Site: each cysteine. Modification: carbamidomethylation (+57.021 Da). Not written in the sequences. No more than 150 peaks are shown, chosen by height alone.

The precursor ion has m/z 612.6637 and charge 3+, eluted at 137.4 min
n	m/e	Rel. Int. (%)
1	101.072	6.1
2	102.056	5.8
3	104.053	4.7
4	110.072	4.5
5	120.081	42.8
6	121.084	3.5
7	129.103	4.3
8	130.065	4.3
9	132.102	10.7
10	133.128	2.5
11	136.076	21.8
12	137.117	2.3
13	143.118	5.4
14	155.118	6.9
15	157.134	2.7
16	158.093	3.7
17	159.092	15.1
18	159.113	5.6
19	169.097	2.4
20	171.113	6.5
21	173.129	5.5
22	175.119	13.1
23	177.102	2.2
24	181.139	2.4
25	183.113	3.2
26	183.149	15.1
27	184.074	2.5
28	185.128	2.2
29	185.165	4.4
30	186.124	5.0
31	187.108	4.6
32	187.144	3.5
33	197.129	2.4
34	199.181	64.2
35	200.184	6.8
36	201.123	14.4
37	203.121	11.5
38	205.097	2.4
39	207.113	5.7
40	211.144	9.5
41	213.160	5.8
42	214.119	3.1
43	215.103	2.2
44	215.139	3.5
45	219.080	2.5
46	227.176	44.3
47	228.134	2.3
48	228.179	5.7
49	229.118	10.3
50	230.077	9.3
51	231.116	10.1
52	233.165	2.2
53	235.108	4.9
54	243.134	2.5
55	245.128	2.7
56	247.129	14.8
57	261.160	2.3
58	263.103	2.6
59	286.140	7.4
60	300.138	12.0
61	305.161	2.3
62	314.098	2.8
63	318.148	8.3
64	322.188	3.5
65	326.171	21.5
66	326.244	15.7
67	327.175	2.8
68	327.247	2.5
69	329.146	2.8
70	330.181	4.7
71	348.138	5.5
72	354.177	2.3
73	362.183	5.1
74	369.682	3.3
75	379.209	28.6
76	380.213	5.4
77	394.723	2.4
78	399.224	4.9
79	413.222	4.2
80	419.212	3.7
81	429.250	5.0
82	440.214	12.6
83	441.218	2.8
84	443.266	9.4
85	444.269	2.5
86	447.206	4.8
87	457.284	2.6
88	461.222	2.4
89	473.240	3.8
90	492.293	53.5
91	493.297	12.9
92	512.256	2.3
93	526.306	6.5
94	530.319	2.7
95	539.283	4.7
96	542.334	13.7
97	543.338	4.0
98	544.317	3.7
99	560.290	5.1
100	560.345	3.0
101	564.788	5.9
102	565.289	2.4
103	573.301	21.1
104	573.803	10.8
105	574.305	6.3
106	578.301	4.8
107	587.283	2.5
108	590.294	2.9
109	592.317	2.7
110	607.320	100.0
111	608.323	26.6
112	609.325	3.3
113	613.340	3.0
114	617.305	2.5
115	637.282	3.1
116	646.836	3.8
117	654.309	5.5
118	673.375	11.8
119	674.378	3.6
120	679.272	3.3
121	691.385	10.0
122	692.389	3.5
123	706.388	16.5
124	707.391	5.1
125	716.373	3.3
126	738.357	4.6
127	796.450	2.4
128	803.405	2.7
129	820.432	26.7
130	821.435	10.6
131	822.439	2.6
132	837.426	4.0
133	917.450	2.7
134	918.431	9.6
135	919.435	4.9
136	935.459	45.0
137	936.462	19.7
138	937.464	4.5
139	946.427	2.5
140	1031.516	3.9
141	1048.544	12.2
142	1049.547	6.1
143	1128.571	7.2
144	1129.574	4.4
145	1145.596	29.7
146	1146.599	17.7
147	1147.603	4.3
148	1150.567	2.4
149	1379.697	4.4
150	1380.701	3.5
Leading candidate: IIVMSFPLDNVDIGFR (confidence 0.99)
Formula: C85H134N20O23S
Error: +2.2 ppm
Intensity explained: 78%
Backbone bonds with an ion: 14 of 15
Protein's organism: Homo sapiens
Neutral mass: 1834.969 Da
Order taken from the database: none
Fragment assignments: 607.320 -> y5; 199.181 -> a2; 492.293 -> y4; 935.459 -> y8; 227.176 -> b2; 120.081 -> Imm-F; 1145.596 -> y10; 379.209 -> y3; 820.432 -> y7; 608.323 -> y5 M+1; 326.171 -> PLD internal; 573.301 -> y10²⁺; 936.462 -> y8 M+1; 1146.599 -> y10 M+1; 706.388 -> y6; 326.244 -> b3; 183.149 -> PL-CO internal; 201.123 -> LD-CO internal; 175.119 -> y1; 493.297 -> y4 M+1; 440.214 -> PLDN internal; 1048.544 -> y9; 300.138 -> VMS-H2O internal; 673.375 -> b6-H2O; 203.121 -> VM-CO internal; 573.803 -> y10²⁺ M+1; 821.435 -> y7 M+1; 229.118 -> LD internal; 231.116 -> VM internal; 691.385 -> b6; 918.431 -> y8-NH3; 211.144 -> PL internal; 230.077 -> DN internal; 318.148 -> VMS internal; 286.140 -> DIG internal; 1128.571 -> y10-NH3; 200.184 -> a2 M+1; 171.113 -> IG internal; 526.306 -> b5-H2O; 574.305 -> y10²⁺ M+2; 1049.547 -> y9 M+1; 564.788 -> y10-NH3²⁺; 213.160 -> IV internal; 207.113 -> SF-CO internal; 228.179 -> b2 M+1; 654.309 -> PLDNVD internal; 380.213 -> y3 M+1; 143.118 -> IG-CO internal; 362.183 -> y3-NH3; 707.391 -> y6 M+1; 186.124 -> NV-CO internal; 919.435 -> y8-NH3 M+1; 235.108 -> SF internal; 539.283 -> PLDNV internal; 104.053 -> Imm-M; 187.108 -> VD-CO internal; 937.464 -> y8 M+2; 185.165 -> IV-CO internal; 1129.574 -> y10-NH3 M+1; 1379.697 -> y12; 1147.603 -> y10 M+2; 1031.516 -> y9-NH3; 473.240 -> FPLD internal; 646.836 -> y11²⁺; 158.093 -> y1-NH3; 544.317 -> b5; 674.378 -> b6-H2O M+1; 322.188 -> y2; 692.389 -> b6 M+1; 1380.701 -> y12 M+1; 121.084 -> Imm-F M+1; 609.325 -> y5 M+2; 214.119 -> NV internal; 590.294 -> y5-NH3; 327.175 -> PLD internal M+1; 329.146 -> DNV internal; 441.218 -> PLDN internal M+1; 245.128 -> FP internal; 803.405 -> y7-NH3; 917.450 -> y8-H2O; 457.284 -> b4; 822.439 -> y7 M+2; 327.247 -> b3 M+1; 219.080 -> MS internal; 205.097 -> GF internal; 565.289 -> y10-NH3²⁺ M+1; 305.161 -> y2-NH3; 177.102 -> GF-CO internal; 215.103 -> VD internal

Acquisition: The sample originates from Homo sapiens. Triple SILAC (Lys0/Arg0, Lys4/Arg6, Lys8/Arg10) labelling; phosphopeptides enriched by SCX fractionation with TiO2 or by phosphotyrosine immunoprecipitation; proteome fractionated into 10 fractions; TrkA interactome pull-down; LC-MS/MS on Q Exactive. Sample details: strain: SH-SY5Y; material: cells; genotype: tetracycline-inducible TrkA expression, induced; treatment: NGF, unstimulated control (SILAC mix); method: Q Exactive, triple SILAC labelling; silac time points: 0, 10, 45 min. Proteins were subjected to digestion with trypsin. MS2 fragmentation method: HCD.